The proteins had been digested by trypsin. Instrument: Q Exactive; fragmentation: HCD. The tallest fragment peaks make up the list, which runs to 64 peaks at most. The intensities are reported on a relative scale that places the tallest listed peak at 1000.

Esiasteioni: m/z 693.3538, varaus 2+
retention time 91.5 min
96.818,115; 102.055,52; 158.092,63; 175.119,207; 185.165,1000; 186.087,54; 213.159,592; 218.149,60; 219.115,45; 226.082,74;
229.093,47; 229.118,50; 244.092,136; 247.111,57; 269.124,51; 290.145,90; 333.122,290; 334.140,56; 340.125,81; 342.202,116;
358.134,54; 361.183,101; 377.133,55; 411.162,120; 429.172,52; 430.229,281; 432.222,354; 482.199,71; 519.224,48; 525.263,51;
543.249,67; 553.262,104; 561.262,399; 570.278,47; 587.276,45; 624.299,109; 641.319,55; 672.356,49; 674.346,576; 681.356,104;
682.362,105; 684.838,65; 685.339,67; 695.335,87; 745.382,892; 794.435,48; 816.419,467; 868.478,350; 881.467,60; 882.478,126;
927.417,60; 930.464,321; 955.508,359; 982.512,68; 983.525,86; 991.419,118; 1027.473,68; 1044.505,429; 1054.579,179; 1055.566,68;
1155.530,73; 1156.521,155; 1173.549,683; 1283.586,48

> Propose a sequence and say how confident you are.
#1 LVENNAALEAADR, probability 99%

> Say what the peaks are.
102.055 -> imm E; 158.092 -> y1-NH3; 175.119 -> y1; 185.165 -> a2; 213.159 -> b2; 226.082 -> internal EN-H2O; 229.093 -> internal NN; 229.118 -> internal VE; 244.092 -> internal EN; 290.145 -> y2; 340.125 -> internal ENN-H2O; 342.202 -> b3; 358.134 -> internal ENN; 361.183 -> y3; 429.172 -> internal ENNA; 432.222 -> y4; 543.249 -> y5-H2O; 553.262 -> b5-NH3; 561.262 -> y5; 587.276 -> y11++; 624.299 -> b6-NH3; 641.319 -> b6; 674.346 -> y6; 684.838 -> precursor-NH3++; 685.339 -> precursor-NH3++ isotope; 695.335 -> b7-NH3; 745.382 -> y7; 816.419 -> y8; 930.464 -> y9; 1027.473 -> y10-NH3; 1044.505 -> y10; 1155.530 -> y11-H2O; 1156.521 -> y11-NH3; 1173.549 -> y11
Likely also present: NAM(ox)VSPVLEPDAK [z=2] - 186.087 -> b2; 218.149 -> y2; 333.122 -> b3; 430.229 -> y4; 519.224 -> b5; 672.356 -> y6; 868.478 -> y8; 955.508 -> y9; 1054.579 -> y10